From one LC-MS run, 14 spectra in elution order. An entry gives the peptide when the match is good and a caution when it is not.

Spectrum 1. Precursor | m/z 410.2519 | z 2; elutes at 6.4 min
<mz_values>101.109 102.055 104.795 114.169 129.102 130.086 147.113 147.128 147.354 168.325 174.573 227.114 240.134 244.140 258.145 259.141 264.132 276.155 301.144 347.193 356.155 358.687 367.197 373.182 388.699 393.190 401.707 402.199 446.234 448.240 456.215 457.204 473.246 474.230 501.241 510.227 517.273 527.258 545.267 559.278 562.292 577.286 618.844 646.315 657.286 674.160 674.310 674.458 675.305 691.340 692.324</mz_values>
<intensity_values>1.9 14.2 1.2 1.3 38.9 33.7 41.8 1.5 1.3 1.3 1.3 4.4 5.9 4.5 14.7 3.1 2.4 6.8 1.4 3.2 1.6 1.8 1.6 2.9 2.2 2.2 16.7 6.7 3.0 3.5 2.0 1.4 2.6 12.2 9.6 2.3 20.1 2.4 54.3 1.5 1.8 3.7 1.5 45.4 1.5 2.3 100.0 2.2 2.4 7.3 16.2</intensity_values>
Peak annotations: none made
Leading candidate: unidentified
Several fragments fit a peptide of similar m/z: SRETAEK (2+, m/z 410.71): 147.11 = y1; 244.14 = b2; 276.16 = y2; 347.19 = y3; 373.18 = b3; 448.24 = y4; 474.23 = b4; 545.27 = b5; 577.29 = y5; 674.31 = b6

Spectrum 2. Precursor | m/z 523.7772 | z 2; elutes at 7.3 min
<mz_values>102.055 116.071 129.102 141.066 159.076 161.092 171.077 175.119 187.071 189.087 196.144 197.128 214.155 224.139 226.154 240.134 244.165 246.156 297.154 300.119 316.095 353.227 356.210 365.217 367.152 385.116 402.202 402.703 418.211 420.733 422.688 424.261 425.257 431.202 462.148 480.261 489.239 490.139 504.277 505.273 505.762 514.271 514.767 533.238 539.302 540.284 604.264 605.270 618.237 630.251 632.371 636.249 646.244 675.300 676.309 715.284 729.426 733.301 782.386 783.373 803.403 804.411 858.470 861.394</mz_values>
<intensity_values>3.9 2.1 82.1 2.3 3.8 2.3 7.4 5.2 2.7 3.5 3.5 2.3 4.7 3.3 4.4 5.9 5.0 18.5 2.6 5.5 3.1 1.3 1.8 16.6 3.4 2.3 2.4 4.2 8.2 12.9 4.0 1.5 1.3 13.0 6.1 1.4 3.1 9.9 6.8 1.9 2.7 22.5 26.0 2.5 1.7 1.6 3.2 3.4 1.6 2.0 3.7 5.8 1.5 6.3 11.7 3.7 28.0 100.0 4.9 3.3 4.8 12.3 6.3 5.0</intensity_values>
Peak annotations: 175.12 = y1; 504.28 = y4; 632.37 = y5; 729.43 = y6; 365.22 = y6++; 858.47 = y7; 480.26 = y8++; 189.09 = b2; 356.21 = y6-H2O++; 420.73 = y7-H2O++; 171.08 = b2-H2O; 300.12 = b3-H2O; 161.09 = a2; 514.77 = p-H2O++; 102.06 = immonium E
Leading candidate: STEPKTVER (95%)
Bonds covered: 6 of 8
Source protein: Small ribosomal subunit protein bS18 (Amuc_0094, B2ULP5)
Order not fixed by the main ion series: T6-E8

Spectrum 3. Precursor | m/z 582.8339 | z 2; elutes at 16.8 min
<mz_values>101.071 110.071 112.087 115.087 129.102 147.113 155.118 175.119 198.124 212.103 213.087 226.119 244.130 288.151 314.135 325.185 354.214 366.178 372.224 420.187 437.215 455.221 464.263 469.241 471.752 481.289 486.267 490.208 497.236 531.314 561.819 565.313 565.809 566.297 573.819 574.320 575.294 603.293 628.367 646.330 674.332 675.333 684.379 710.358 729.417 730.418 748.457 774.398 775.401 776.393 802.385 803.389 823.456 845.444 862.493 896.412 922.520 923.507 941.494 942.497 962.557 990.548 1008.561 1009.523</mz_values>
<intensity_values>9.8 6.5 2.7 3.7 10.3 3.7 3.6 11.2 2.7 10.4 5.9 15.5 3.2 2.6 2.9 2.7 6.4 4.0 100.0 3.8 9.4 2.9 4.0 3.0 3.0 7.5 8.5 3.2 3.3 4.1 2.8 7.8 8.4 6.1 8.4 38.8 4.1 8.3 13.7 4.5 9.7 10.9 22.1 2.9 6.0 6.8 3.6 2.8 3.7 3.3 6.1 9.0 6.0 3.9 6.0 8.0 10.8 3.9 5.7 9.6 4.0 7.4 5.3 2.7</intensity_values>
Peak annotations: none made
Leading candidate: none found
Several fragments fit a peptide of similar m/z: MRDSIAQPDTPPSSIK (3+, m/z 581.63): 147.11 = y1; 288.15 = b2; 490.21 = b4; 531.31 = y5; 603.29 = b5; 628.37 = y6; 674.33 = b6; 729.42 = y7; 802.39 = b7; 941.49 = y9

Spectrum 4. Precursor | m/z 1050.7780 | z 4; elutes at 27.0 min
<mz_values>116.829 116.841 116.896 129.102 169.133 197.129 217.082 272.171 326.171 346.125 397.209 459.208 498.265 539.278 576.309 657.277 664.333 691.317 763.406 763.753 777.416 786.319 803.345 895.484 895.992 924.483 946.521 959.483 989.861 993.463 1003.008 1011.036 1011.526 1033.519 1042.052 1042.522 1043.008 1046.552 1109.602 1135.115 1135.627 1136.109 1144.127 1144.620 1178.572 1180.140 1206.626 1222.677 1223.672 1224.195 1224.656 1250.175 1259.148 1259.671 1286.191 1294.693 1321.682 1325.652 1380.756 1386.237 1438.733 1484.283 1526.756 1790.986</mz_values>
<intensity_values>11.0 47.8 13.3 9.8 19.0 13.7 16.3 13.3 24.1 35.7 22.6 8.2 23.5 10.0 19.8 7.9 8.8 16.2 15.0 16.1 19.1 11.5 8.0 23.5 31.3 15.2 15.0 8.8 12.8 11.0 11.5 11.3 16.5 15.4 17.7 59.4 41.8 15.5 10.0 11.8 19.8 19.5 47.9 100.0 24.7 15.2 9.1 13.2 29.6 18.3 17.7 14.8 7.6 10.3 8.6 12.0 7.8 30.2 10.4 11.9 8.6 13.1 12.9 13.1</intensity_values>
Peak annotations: none made
Leading candidate: none found

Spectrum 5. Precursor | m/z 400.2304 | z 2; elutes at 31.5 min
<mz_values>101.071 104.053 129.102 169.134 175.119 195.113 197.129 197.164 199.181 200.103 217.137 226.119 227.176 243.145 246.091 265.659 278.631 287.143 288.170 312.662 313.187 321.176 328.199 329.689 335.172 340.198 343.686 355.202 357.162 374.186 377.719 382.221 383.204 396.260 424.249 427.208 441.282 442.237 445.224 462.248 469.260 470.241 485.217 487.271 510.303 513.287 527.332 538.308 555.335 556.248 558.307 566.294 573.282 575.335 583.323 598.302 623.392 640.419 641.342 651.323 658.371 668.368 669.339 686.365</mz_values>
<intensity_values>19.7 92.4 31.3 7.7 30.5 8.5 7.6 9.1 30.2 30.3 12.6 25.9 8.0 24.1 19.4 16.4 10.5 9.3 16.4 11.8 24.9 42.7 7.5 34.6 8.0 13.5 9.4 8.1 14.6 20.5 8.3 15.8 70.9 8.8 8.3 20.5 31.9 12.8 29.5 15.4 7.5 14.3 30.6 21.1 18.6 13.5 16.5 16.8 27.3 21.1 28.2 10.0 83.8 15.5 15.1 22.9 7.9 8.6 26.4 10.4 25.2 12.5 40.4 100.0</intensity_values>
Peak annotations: 175.12 = y1; 686.37 = y6; 343.69 = y6++; 538.31 = b5; 669.34 = y6-NH3; 335.17 = y6-NH3++; 217.14 = a2; 104.05 = immonium M
Leading candidate: LMPPVSR (55%)

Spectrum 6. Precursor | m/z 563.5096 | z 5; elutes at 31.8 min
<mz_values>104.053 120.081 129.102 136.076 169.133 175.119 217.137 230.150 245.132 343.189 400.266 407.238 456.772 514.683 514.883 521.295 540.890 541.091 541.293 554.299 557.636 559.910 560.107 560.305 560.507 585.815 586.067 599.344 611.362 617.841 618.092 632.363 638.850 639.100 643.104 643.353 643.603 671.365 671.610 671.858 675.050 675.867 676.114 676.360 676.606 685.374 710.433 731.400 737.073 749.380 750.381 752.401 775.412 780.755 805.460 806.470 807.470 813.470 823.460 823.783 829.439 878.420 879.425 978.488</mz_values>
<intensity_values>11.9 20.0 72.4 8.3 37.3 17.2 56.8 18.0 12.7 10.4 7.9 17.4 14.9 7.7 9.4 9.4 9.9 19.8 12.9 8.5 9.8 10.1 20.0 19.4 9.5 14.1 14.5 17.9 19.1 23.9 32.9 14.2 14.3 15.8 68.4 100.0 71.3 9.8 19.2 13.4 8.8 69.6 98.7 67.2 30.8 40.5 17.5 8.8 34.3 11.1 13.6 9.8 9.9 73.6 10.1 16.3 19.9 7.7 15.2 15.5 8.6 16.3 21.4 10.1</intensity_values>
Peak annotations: none made
Leading candidate: no peptide assigned

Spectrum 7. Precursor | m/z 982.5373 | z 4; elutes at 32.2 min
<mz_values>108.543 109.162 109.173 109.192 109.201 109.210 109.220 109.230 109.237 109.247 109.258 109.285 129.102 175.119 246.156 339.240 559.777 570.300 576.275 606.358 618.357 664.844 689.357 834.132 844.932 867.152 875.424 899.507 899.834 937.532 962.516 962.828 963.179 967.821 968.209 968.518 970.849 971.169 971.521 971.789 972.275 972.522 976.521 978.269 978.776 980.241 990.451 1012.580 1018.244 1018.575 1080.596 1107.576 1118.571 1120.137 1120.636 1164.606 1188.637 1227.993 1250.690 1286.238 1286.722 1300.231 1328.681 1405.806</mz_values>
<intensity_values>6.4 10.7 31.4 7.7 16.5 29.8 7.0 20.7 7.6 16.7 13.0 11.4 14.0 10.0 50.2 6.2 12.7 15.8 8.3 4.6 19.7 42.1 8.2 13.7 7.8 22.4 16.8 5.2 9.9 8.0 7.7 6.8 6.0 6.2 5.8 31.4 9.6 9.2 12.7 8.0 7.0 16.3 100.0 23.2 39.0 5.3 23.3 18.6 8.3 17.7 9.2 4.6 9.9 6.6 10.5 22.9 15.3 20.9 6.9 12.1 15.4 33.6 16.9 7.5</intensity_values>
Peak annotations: none made
Leading candidate: no confident match

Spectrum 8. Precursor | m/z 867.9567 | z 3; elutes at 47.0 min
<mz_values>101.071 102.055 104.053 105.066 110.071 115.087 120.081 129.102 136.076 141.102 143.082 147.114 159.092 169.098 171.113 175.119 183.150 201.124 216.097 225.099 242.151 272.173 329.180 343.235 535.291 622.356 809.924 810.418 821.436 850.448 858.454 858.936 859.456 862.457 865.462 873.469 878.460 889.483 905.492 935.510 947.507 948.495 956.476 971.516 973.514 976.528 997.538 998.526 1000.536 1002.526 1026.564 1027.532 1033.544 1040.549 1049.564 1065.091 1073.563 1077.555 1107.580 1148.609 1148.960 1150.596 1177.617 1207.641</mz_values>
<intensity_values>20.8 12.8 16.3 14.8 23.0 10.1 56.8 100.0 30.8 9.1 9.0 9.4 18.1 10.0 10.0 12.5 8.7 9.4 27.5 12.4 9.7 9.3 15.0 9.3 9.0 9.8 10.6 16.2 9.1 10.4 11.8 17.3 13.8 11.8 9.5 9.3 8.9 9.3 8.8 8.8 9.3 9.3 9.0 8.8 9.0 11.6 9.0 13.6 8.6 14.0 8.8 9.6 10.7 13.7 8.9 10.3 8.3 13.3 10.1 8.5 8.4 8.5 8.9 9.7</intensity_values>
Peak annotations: none made
Leading candidate: none found

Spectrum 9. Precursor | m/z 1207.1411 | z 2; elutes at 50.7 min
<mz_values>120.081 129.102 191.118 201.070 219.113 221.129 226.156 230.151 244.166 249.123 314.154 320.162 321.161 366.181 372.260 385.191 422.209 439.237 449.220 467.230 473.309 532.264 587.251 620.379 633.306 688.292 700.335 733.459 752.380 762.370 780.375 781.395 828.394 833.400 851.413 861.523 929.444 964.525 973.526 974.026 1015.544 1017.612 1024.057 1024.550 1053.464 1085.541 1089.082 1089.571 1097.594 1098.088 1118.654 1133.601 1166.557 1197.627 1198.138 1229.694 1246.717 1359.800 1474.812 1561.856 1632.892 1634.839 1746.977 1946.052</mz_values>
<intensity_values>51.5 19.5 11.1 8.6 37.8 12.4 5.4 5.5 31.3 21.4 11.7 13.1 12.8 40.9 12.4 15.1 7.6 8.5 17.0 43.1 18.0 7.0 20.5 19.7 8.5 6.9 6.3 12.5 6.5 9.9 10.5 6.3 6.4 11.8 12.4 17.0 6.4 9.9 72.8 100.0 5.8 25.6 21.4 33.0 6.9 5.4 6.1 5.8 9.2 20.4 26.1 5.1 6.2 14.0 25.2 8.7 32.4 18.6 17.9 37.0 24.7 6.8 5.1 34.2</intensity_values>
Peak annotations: none made
Leading candidate: unidentified

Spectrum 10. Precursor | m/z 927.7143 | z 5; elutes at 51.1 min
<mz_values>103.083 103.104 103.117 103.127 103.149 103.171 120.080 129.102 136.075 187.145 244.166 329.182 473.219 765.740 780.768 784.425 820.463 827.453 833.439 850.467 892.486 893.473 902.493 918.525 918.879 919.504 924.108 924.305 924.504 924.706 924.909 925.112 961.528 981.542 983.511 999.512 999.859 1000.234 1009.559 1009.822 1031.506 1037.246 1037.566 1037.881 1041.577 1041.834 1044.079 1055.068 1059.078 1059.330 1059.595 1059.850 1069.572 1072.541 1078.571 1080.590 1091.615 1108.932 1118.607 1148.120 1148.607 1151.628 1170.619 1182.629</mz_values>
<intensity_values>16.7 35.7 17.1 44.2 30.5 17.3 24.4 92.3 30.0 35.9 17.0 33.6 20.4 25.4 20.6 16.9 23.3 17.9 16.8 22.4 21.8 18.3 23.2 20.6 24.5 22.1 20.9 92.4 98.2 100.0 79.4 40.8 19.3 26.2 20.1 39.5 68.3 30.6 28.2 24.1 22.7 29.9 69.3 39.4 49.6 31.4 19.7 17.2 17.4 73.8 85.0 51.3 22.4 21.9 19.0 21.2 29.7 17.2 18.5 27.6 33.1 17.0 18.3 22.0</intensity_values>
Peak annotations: none made
Leading candidate: none found

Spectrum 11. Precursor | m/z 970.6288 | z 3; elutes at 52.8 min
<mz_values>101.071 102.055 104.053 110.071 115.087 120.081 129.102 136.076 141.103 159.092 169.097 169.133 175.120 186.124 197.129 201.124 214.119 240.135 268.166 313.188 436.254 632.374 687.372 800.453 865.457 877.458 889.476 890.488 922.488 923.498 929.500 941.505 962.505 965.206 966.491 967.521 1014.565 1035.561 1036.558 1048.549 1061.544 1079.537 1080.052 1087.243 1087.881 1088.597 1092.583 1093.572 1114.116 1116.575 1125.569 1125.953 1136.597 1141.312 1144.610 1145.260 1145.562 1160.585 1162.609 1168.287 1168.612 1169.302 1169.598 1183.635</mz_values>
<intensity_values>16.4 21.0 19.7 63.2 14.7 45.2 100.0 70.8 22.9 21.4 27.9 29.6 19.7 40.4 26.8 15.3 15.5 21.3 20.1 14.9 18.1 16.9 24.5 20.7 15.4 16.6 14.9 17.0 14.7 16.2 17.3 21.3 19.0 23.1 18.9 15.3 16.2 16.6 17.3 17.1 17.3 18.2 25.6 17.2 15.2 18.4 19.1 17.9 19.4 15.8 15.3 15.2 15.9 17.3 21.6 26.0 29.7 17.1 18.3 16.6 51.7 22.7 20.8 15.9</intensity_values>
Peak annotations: none made
Leading candidate: unassigned

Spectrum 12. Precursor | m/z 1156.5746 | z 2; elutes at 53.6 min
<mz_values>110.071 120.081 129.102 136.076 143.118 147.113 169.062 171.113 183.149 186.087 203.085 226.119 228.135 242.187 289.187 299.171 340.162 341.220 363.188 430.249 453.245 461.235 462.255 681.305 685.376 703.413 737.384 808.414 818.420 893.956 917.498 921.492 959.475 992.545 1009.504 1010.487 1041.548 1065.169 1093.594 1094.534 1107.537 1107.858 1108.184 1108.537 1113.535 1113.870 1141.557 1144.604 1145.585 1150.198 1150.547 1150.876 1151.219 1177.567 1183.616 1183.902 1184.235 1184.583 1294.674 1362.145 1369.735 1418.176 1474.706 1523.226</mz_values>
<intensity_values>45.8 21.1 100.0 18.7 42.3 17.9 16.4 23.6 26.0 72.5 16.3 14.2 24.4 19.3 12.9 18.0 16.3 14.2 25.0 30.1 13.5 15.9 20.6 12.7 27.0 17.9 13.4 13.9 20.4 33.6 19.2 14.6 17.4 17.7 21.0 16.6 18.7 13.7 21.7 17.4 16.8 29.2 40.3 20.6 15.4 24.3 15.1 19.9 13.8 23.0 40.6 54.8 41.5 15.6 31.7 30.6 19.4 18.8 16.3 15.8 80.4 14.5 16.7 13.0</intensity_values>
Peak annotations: none made
Leading candidate: unknown

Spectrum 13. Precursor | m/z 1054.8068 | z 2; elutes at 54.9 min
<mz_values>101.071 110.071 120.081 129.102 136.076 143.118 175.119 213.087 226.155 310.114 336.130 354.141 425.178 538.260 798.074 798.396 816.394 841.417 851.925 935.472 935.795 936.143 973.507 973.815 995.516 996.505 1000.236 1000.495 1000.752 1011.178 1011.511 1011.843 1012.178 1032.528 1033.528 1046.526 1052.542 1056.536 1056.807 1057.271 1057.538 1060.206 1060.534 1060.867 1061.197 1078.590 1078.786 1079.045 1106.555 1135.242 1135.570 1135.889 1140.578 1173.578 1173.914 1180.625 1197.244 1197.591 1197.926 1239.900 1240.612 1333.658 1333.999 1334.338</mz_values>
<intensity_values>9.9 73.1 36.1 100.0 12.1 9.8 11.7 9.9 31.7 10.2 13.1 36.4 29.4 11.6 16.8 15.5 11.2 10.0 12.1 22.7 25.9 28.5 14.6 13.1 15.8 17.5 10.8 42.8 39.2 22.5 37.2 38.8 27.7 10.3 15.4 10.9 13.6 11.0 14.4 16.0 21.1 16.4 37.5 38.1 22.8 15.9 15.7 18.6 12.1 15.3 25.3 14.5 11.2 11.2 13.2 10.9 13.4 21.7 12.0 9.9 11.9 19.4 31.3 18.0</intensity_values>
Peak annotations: none made
Leading candidate: unidentified

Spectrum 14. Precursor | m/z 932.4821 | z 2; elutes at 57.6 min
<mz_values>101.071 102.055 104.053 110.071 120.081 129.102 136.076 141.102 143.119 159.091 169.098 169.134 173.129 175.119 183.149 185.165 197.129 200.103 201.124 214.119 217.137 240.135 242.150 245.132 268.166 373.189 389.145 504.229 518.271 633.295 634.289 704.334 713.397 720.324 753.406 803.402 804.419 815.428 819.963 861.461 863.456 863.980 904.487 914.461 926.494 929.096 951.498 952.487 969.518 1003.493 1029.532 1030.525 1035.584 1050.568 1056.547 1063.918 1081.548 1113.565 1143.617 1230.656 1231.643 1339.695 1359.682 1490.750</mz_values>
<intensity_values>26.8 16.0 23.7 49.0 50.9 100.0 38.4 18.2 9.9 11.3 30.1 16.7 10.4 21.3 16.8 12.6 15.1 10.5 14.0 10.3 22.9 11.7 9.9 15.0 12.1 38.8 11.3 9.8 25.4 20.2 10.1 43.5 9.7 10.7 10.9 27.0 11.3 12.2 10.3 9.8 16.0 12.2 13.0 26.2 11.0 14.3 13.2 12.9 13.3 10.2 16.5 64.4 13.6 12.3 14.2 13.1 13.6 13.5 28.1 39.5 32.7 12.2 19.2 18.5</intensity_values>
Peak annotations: none made
Leading candidate: no reliable match
Several fragments fit a peptide of similar m/z: MIQMESLVQVADNTGAR (2+, m/z 931.97): 175.12 = y1; 245.13 = b2; 373.19 = b3; 504.23 = b4; 518.27 = y5; 633.30 = y6; 704.33 = y7; 803.40 = y8; 1030.53 = y10; 1143.62 = y11; 1359.68 = y13

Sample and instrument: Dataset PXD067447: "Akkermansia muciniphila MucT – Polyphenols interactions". Organism of origin: Akkermansia muciniphila ATCC BAA-835. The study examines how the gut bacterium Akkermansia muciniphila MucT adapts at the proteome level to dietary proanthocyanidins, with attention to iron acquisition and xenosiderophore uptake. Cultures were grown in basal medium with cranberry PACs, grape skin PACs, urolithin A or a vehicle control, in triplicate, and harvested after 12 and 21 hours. Recorded for this sample: strain: MucT (ATCC BAA-835); material: cells; medium: basal medium; treatment: vehicle control; time: 21 h. The proteins had been digested by trypsin. Setup: Orbitrap Exploris 480, HCD.